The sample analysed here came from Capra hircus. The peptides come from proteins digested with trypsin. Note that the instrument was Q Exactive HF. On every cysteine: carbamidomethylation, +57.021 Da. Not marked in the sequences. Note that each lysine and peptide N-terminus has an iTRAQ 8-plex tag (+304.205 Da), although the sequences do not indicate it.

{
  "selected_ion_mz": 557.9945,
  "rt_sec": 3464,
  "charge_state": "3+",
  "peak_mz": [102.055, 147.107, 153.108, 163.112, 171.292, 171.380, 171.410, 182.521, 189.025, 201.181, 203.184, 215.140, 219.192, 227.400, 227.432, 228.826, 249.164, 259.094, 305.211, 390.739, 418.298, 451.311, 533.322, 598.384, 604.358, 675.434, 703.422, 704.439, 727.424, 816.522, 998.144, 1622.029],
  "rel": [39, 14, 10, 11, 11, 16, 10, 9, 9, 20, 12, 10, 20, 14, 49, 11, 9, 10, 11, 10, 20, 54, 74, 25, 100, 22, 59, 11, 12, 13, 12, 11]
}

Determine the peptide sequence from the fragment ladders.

The uncharged mass of the precursor at m/z 557.9945 (3+) is 1670.962 Da.

y ions, from the C-terminus, starting at water plus a proton (19.018):
y1 451.311: +432.293 = K(+304.21)
y2 598.384: +147.073 = F
y3 727.424: +129.040 = E
End of the y ladder to MH+: 944.54 = a gap of unknown composition

b series from the N-terminal end, starting value H+ (1.007):
b1 418.298: +417.291 = L/I with the terminal +304.21
b2 533.322: +115.024 = D
b3 604.358: +71.036 = A
b4 703.422: +99.064 = V
b5 816.522: +113.100 = L/I

Between the cleavages of b 816.522 and y 727.424, by the precursor mass: 129.03 = E

Calculated mass 1670.970 Da; matched peptide LDAVLEEFK. Note that the steps do not separate L from I.

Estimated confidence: 0.99
Fragment ions:
102.055 → imm E
305.211 → cleaved tag
418.298 → b1
451.311 → y1
533.322 → b2
598.384 → y2
604.358 → b3
675.434 → a4
703.422 → b4
727.424 → y3
816.522 → b5